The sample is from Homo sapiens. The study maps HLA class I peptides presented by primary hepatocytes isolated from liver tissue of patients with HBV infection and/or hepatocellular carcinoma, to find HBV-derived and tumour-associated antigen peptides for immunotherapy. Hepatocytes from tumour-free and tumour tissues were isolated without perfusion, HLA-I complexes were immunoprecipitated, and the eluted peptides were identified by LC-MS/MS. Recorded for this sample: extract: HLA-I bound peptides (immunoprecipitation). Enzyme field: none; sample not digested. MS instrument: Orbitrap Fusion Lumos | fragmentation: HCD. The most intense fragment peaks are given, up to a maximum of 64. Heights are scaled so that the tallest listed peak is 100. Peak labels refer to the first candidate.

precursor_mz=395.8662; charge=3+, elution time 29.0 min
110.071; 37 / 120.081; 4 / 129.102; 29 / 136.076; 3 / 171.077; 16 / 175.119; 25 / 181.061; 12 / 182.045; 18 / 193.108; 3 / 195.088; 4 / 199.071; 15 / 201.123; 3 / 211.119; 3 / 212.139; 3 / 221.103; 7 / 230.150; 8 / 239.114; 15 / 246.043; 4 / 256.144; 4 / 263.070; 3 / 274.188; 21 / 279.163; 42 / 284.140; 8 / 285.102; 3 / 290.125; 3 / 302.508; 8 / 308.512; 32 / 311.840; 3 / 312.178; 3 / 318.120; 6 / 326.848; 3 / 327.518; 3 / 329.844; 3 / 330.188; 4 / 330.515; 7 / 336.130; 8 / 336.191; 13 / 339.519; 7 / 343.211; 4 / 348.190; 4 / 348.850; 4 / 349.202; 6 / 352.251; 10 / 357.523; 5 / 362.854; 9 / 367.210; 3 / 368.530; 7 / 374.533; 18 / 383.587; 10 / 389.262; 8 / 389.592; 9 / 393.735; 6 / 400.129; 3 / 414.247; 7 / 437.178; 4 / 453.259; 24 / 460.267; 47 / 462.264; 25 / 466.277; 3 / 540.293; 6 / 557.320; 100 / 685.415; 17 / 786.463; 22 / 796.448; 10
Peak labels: 110.071 (immonium H), 175.119 (y1), 199.071 (b2-CH4SO), 211.119 (internal-HT-CO), 212.139 (internal-TK-H2O), 221.103 (internal-HT-H2O), 230.150 (internal-TK), 239.114 (internal-HT), 256.144 (internal-PW-CO), 263.070 (b2), 274.188 (y2), 279.163 (y4²⁺), 284.140 (internal-PW), 285.102 (internal-M(+15.99)H), 308.512 (y7³⁺), 336.130 (b3-CH4SO), 343.211 (y5²⁺), 349.202 (internal-HTK-H2O), 357.523 (y8³⁺), 367.210 (internal-HTK), 374.533 (prec-CH4SO³⁺), 393.735 (y6²⁺), 400.129 (b3), 437.178 (b4-CH4SO), 453.259 (y7-H2O²⁺), 460.267 (y3), 462.264 (y7²⁺), 540.293 (y4-NH3), 557.320 (y4), 685.415 (y5), 786.463 (y6)
Peptide call: DM(+15.99)HTKPWVR (confidence 99%)
Modified residues: oxidation on M2 | Formula: C52H80N16O14S | Calculated monoisotopic mass: 1184.5761 Da | Matched intensity: 68% | Source protein: Betaine--homocysteine S-methyltransferase 1 (BHMT, Q93088) | Organism: Homo sapiens | Measured neutral mass: 1184.577 Da